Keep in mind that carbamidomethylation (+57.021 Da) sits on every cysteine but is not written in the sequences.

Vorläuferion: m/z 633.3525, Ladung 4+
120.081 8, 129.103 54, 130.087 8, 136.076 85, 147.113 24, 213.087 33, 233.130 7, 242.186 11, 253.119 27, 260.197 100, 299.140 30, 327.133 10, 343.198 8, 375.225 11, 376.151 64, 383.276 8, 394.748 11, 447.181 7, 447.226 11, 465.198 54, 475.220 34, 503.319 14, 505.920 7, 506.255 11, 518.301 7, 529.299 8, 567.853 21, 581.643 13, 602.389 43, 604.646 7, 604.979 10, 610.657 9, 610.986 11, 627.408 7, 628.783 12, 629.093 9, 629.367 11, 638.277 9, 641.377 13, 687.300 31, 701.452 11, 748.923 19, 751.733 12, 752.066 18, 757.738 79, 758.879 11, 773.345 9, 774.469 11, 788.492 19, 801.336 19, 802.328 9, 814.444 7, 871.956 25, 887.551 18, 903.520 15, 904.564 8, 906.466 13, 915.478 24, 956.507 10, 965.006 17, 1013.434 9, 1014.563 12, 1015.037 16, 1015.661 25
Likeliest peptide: IIRPFFLKHESQMDSVVKDLK
Assignment confidence: secure, 99%
Error: +1.2 ppm; Intensity explained: 54%; Organism: Homo sapiens; Residues the ladder does not order: I1-R3, P4-F5, H9-E10, S11-Q12
Peaks accounted for:
120.081,imm F
129.103,y1-H2O
130.087,y1-NH3
147.113,y1
242.186,y2-H2O
260.197,y2
343.198,int(VKD)
375.225,y3
383.276,b3
394.748,y7++
503.319,y4
505.920,y13+++
506.255,y13+++ isotope
567.853,b9-H2O++
581.643,b14+++
602.389,y5
610.657,b15+++
610.986,b15+++ isotope
627.408,b5
629.093,p-NH3++++
641.377,b10++
701.452,y6
748.923,b12++
757.738,b19+++
774.469,b6
788.492,y7
814.444,b13++
871.956,b14++
887.551,b7
903.520,y8
906.466,b15-H2O++
915.478,b15++
956.507,b16-NH3++
965.006,b16++
1015.661,b8

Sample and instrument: The sample originates from Homo sapiens. The protein sample was treated with trypsin for digestion. Fragmentation used: HCD.